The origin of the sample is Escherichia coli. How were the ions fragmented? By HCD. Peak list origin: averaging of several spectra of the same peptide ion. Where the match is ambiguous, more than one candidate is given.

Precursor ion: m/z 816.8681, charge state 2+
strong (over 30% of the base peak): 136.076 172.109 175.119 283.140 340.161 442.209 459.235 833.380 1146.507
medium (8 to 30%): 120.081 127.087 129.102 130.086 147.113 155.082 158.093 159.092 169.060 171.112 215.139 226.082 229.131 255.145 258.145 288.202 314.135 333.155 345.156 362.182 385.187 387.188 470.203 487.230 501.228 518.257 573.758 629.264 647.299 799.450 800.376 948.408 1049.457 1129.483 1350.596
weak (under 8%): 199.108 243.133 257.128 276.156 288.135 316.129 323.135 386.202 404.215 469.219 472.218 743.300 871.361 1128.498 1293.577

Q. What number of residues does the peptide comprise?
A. Length: 14 residues.

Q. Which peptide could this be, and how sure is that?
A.
1. PGQGFPTDWENQEK: 99%

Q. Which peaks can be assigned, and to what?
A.
y9: 1146.51
a5: 459.24
b3: 283.14
b4: 340.16
y6: 833.38
immonium F: 120.08
y4: 518.26
b5: 487.23
b2: 155.08
y1-H2O: 129.10
y1: 147.11
b5-NH3: 470.20
internal PTD: 314.14
y5: 647.30
a3: 255.15
y9-NH3: 1129.48
y11: 1350.60
y1-NH3: 130.09
internal PTDWE: 629.26
y2-H2O: 258.15
y7: 948.41
immonium W: 159.09
y3-NH3: 387.19
y9²⁺: 573.76
y8: 1049.46
internal QGF: 333.16
a2: 127.09
internal PT-CO: 171.11
y4-NH3: 501.23
b4-NH3: 323.14
internal PT: 199.11
internal WE-CO: 288.14
y2: 276.16
internal PTDWEN: 743.30
y3-H2O: 386.20
y9-H2O: 1128.50
y10: 1293.58
y3: 404.22
internal WE: 316.13
b5-H2O: 469.22